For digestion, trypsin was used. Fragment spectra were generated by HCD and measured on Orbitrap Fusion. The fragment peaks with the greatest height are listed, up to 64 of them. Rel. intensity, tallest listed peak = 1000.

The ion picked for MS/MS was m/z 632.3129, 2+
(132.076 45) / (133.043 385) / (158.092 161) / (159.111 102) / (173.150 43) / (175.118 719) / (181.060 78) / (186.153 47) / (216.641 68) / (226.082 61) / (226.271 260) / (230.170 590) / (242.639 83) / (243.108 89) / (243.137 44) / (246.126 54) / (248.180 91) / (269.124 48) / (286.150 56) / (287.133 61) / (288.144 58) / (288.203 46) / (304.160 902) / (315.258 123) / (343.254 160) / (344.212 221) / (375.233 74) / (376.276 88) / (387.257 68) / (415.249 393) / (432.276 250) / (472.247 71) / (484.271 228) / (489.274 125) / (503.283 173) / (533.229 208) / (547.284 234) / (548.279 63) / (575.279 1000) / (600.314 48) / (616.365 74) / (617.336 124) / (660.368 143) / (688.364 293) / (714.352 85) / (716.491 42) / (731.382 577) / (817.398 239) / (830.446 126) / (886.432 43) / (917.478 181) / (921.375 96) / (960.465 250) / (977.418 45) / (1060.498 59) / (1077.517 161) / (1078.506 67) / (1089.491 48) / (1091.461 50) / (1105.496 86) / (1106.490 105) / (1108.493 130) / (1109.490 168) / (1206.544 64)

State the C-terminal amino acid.
Arginine, i.e. R.

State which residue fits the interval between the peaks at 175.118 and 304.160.
They sit 129.042 apart, and that matches glutamate (E) (residue mass 129.043).

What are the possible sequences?
[+229.1629]-IC[+57.0215]LDNDER
Confidence: 99%
Alternatives: none found

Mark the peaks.
133.043,Imm-C(cam)
158.092,y1-NH3
175.118,y1
230.170,intact tag
286.150,y2-H2O
287.133,y2-NH3
304.160,y2
315.258,a1
343.254,b1
503.283,b2
533.229,y4
616.365,b3
731.382,b4
921.375,y7
960.465,b6
1089.491,b7

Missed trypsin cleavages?
Missed cleavages: none.

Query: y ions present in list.
y1, y2, y4 and y7.

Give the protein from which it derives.
Centromere protein C (CENPC, Q03188), residues 799 to 806.

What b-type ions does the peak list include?
b1, b2, b3, b4, b6 and b7.